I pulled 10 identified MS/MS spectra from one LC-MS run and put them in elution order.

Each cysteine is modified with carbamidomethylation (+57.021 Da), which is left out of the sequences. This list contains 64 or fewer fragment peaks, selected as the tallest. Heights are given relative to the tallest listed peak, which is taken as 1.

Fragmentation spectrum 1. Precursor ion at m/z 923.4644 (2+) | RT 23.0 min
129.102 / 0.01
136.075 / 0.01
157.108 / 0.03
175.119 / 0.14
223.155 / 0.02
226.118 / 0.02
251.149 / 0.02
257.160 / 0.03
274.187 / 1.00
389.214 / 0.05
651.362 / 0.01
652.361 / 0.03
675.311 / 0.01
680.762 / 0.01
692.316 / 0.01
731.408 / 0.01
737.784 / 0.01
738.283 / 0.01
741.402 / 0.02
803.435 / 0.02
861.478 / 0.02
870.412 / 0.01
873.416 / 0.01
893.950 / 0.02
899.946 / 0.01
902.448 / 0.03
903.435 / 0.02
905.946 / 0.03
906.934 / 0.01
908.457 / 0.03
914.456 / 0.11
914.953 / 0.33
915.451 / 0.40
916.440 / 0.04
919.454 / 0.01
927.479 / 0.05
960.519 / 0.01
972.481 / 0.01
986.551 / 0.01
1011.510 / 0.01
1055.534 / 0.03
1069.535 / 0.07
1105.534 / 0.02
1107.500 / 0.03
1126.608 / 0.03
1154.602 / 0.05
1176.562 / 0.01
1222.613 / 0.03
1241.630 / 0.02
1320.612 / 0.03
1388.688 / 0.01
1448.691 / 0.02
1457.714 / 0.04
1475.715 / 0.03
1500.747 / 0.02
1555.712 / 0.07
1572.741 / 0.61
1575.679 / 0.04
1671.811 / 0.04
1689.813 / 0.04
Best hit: RGALQGSAWQVSSEDVR, probability 99%
Ions assigned: 157.108 y1-H2O, 175.119 y1, 257.160 y2-NH3, 274.187 y2, 389.214 y3, 652.361 b7-H2O, 692.316 y6, 741.402 b8, 914.456 prec-H2O²⁺, 914.953 prec-NH3²⁺, 915.451 prec-NH3²⁺ iso1, 919.454 y8, 927.479 b9, 1055.534 b10, 1105.534 y9, 1126.608 a11, 1154.602 b11, 1176.562 y10, 1241.630 b12, 1320.612 y12, 1448.691 y13, 1457.714 b14, 1555.712 b15-NH3, 1572.741 b15, 1671.811 b16, 1689.813 y16

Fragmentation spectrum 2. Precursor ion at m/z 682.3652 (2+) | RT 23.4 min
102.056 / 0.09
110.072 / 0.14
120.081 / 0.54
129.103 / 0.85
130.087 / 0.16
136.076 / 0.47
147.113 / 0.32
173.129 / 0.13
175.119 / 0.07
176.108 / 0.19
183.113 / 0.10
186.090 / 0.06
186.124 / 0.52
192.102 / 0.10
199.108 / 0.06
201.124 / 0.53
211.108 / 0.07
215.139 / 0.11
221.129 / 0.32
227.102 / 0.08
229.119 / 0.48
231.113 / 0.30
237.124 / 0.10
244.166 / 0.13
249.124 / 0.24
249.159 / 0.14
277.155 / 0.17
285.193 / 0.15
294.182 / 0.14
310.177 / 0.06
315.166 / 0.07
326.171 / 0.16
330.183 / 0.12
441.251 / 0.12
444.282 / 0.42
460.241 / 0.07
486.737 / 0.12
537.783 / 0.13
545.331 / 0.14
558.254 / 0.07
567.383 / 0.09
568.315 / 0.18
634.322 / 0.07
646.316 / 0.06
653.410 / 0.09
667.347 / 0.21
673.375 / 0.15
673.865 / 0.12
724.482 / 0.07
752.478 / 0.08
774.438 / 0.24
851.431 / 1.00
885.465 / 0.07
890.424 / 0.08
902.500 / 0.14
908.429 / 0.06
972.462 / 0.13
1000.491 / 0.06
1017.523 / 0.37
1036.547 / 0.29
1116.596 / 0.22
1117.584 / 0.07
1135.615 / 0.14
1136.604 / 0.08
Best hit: EVVGKPSPEFFK, probability 99%
Ions assigned: 102.056 a1, 120.081 F immonium, 129.103 y1-H2O, 130.087 y1-NH3, 147.113 y1, 201.124 a2, 211.108 b2-H2O, 229.119 b2, 277.155 y2-NH3, 285.193 VGK internal, 294.182 y2, 310.177 b3-H2O, 441.251 y3, 558.254 PSPEF internal, 568.315 y10²⁺, 667.347 y5, 851.431 y7, 1036.547 y9, 1135.615 y10

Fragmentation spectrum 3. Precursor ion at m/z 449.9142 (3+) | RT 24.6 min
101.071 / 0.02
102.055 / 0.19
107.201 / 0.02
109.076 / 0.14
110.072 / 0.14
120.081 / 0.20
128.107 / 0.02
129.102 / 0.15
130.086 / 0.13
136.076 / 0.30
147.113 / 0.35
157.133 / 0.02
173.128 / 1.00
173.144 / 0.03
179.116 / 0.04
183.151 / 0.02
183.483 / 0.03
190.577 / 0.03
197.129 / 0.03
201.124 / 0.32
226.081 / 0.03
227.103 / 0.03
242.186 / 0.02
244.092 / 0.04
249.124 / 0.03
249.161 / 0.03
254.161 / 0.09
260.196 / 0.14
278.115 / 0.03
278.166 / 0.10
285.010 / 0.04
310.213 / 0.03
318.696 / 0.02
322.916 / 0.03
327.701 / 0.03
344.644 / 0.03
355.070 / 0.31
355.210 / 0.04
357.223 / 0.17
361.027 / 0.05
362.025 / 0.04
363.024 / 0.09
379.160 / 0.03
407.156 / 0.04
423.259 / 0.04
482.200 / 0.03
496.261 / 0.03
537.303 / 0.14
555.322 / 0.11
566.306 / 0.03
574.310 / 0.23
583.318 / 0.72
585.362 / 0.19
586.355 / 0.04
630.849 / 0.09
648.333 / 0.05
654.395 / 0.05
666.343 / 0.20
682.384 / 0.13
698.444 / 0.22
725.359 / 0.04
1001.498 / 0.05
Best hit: SLRPEVENYLK, probability 99%
Ions assigned: 102.055 E immonium, 129.102 y1-H2O, 130.086 y1-NH3, 136.076 Y immonium, 147.113 y1, 173.128 a2, 179.116 b3²⁺, 201.124 b2, 226.081 EN-H2O internal, 227.103 PE internal, 242.186 y2-H2O, 244.092 EN internal, 254.161 RP internal, 260.196 y2, 278.115 NY internal, 357.223 b3, 407.156 ENY internal, 423.259 y3, 496.261 y8²⁺, 537.303 y4, 555.322 a5, 574.310 y9²⁺, 583.318 b5, 630.849 y10²⁺, 648.333 y5-H2O, 654.395 a6, 666.343 y5, 682.384 b6

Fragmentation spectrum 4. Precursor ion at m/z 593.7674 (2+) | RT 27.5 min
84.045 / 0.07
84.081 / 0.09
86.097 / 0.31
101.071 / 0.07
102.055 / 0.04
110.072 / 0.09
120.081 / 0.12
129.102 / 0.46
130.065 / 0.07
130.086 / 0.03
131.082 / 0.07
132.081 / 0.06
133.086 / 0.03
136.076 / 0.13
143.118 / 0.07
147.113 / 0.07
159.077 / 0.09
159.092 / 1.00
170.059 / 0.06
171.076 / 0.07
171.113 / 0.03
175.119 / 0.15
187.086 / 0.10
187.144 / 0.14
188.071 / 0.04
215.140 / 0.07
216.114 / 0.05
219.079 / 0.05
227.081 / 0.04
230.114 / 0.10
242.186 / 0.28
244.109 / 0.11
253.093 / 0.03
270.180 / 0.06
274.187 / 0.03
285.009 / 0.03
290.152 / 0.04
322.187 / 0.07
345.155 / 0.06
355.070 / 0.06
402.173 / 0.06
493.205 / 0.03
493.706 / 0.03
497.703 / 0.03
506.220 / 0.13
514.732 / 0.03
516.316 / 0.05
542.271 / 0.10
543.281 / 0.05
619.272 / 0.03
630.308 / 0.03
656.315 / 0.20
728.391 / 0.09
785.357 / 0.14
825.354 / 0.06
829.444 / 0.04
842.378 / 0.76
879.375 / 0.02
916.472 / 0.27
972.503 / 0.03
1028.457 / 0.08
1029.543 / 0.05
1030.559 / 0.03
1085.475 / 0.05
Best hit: TGWGENGYFR, probability 99%
Ions assigned: 84.045 E-H2O immonium, 102.055 E immonium, 120.081 F immonium, 131.082 a2, 136.076 Y immonium, 159.077 b2, 159.092 W immonium, 175.119 y1, 216.114 GW-CO internal, 244.109 GW internal, 322.187 y2, 345.155 b3, 402.173 b4, 506.220 y8-NH3²⁺, 514.732 y8²⁺, 542.271 y4, 656.315 y5, 785.357 y6, 825.354 y7-NH3, 842.378 y7, 1028.457 y8, 1085.475 y9

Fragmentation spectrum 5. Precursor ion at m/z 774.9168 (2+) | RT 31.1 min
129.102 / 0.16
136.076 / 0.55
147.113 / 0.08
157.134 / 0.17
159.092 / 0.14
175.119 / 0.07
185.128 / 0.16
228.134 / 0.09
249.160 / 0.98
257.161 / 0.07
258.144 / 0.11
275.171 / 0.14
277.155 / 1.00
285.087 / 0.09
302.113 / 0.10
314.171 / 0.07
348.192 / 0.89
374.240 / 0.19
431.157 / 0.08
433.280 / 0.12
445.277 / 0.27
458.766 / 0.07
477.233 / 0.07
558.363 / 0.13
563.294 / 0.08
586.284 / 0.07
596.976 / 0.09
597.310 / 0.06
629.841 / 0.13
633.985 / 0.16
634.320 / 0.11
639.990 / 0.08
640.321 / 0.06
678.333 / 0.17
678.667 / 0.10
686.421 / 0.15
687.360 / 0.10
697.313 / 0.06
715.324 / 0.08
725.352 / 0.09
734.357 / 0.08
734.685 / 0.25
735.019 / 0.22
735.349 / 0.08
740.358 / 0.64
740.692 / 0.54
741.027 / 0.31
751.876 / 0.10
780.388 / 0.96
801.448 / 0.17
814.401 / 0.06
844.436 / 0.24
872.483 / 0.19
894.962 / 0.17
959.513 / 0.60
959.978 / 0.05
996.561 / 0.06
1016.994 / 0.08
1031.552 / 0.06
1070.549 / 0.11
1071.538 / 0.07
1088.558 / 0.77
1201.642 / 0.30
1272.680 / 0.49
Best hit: YLAIESANELAVQK, probability 99%
Ions assigned: 129.102 y1-H2O, 136.076 Y immonium, 147.113 y1, 157.134 LA-CO internal, 185.128 LA internal, 228.134 VQ internal, 249.160 a2, 257.161 y2-H2O, 258.144 y2-NH3, 275.171 y2, 277.155 b2, 314.171 AIE internal, 348.192 b3, 374.240 y3, 445.277 y4, 558.363 y5, 801.448 y7, 872.483 y8, 959.513 y9, 1070.549 y10-H2O, 1071.538 y10-NH3, 1088.558 y10, 1201.642 y11, 1272.680 y12

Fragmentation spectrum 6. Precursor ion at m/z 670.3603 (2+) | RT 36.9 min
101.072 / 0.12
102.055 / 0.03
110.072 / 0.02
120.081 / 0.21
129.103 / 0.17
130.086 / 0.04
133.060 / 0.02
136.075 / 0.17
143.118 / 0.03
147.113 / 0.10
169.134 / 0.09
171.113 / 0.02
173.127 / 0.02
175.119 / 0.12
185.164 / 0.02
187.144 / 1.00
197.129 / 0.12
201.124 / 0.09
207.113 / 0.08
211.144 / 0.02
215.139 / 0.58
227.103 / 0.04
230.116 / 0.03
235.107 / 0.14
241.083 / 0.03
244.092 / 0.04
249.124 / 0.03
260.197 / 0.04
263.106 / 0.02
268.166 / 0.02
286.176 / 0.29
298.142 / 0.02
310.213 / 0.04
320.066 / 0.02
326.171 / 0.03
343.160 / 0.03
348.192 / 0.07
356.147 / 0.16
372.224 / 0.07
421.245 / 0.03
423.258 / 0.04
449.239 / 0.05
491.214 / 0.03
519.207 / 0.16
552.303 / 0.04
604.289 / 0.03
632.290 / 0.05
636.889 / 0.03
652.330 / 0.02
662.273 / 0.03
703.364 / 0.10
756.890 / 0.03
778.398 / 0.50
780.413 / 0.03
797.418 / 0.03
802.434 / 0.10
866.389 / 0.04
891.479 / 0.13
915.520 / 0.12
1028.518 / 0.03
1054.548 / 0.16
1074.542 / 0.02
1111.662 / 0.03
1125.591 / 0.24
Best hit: TLAYLPEEYIK, probability 99%
Ions assigned: 102.055 E immonium, 129.103 y1-H2O, 130.086 y1-NH3, 136.075 Y immonium, 147.113 y1, 187.144 a2, 197.129 b2-H2O, 207.113 AY-CO internal, 211.144 LP internal, 215.139 b2, 227.103 PE internal, 235.107 AY internal, 260.197 y2, 268.166 b3-H2O, 286.176 b3, 348.192 LAY internal, 356.147 PEE internal, 421.245 a4, 423.258 y3, 449.239 b4, 519.207 PEEY internal, 552.303 y4, 632.290 PEEYI internal, 778.398 y6, 891.479 y7, 1054.548 y8, 1125.591 y9

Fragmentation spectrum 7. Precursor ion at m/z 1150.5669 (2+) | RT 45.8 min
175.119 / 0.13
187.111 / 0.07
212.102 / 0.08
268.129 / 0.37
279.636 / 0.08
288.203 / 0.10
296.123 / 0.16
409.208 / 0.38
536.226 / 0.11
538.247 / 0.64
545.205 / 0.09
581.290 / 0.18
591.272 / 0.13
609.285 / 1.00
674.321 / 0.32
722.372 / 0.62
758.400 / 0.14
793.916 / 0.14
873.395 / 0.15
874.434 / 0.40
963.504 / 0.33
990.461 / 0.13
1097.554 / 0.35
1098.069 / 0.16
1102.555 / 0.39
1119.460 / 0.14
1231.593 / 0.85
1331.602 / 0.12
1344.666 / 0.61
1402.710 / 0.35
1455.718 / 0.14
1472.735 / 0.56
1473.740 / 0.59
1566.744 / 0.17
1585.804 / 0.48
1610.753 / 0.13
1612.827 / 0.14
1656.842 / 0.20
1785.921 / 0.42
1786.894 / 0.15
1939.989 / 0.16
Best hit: [Acetyl]-M[Oxidation]DPLEAIQLELDTVNAQADR, probability 90%
Ions assigned: 175.119 y1, 674.321 y6, 874.434 y8, 1102.555 y10, 1231.593 y11, 1344.666 y12, 1455.718 y13-NH3, 1472.735 y13, 1473.740 y13 iso1, 1585.804 y14, 1656.842 y15, 1785.921 y16

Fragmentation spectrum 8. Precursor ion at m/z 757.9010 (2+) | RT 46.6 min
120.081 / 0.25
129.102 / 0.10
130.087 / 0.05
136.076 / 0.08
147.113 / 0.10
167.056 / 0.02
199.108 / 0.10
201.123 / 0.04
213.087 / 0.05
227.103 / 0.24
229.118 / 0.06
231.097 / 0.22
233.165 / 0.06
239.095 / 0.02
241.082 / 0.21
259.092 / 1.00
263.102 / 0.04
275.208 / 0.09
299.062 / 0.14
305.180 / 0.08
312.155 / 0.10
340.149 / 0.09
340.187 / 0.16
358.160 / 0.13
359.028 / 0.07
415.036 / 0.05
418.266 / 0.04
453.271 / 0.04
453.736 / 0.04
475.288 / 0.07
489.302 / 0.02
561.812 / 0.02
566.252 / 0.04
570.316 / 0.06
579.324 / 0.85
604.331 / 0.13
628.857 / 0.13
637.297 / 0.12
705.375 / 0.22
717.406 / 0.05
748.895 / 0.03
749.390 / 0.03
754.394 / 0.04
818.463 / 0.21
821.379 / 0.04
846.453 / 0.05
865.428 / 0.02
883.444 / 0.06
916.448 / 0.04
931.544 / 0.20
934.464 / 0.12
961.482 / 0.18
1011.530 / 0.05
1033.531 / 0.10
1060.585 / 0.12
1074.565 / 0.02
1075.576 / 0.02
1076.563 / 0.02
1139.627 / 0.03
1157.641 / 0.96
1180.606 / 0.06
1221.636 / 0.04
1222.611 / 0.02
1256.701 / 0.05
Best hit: EEVPELLTEAEKK, probability 99%
Ions assigned: 129.102 y1-H2O, 130.087 y1-NH3, 147.113 y1, 199.108 PE-CO internal, 201.123 EV-CO internal, 227.103 PE internal, 229.118 EV internal, 231.097 a2, 241.082 b2-H2O, 259.092 b2, 275.208 y2, 340.149 b3-H2O, 340.187 PEL internal, 358.160 b3, 453.271 PELL internal, 475.288 y4, 570.316 y10-H2O²⁺, 579.324 y10²⁺, 604.331 y5, 628.857 y11²⁺, 705.375 y6, 748.895 prec-H2O²⁺, 749.390 prec-NH3²⁺, 818.463 y7, 931.544 y8, 1060.585 y9, 1139.627 y10-H2O, 1157.641 y10, 1256.701 y11

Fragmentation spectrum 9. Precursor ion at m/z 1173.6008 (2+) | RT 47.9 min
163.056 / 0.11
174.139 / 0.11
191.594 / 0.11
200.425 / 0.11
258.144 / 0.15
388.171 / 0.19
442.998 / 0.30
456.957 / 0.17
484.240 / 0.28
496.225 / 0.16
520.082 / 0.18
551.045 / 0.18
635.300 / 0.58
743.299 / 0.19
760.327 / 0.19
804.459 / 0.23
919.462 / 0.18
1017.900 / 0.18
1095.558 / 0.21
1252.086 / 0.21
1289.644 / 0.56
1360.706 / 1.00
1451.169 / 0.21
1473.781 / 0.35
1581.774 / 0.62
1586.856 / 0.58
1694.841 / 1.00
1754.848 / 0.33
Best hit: NLCTEAALLALQEN[Deamidated]GLDATTVK, probability 90%
Ions assigned: 388.171 b3, 743.299 b7-NH3, 760.327 b7, 804.459 y8, 919.462 y9, 1289.644 y12, 1360.706 y13, 1473.781 y14, 1581.774 b15-H2O, 1586.856 y15, 1694.841 b16-H2O

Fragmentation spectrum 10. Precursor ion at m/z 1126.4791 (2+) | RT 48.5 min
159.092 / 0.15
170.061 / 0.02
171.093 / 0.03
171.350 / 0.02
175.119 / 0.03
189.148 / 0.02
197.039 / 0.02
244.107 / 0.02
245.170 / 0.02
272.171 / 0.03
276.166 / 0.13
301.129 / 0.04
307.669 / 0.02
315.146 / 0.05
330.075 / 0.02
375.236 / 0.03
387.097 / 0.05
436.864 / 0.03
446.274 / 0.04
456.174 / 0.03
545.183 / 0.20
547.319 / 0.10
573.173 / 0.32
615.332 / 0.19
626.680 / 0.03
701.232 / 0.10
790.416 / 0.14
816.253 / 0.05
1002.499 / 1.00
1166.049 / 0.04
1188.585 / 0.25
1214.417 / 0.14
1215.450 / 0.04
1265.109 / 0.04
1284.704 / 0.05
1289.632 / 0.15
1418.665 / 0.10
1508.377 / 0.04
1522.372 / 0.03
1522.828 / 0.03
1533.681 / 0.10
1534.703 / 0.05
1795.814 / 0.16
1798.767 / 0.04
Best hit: CEGGWQDETWPDGWTAVTR via the M+1 peak, probability 90%
Ions assigned: 159.092 W immonium, 175.119 y1, 244.107 GW internal, 276.166 y2, 301.129 GGW internal, 315.146 WQ internal, 375.236 y3, 446.274 y4, 547.319 y5, 701.232 b6-NH3, 790.416 y7, 816.253 b7-NH3, 1002.499 y9, 1188.585 y10, 1289.632 y11, 1418.665 y12, 1533.681 y13

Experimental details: Origin (species): Homo sapiens. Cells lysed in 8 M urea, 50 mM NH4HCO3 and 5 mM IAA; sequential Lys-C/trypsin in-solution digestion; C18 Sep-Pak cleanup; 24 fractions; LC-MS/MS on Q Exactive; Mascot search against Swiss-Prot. Recorded for this sample: run type: fraction series; strain: Hep3B; material: cells; health: hepatocellular carcinoma; method: Q Exactive, data-dependent LC-MS/MS; fraction: fraction 4. Precursors were fragmented using HCD.